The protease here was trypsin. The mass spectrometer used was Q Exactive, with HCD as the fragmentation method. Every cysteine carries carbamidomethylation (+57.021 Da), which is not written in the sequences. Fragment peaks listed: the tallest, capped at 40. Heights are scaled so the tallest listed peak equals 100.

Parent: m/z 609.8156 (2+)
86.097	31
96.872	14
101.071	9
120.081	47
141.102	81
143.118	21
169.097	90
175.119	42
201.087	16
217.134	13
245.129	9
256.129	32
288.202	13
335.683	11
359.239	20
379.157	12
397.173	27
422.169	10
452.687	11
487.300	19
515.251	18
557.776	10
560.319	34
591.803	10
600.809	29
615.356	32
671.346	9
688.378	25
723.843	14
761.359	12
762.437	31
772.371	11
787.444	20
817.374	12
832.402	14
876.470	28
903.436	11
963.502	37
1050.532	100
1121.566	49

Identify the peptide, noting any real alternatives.
* PASSNFQQAIR, 99%

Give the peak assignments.
1050.532  y9+
169.097  b2+
141.102  a2+
1121.566  y10+
120.081  F immonium
175.119  y1+
963.502  y8+
615.356  y5+
256.129  b3+
86.097  L/I immonium
600.809  precursor-H2O++
876.470  y7+
359.239  y3+
487.300  y4+
288.202  y2+
101.071  Q immonium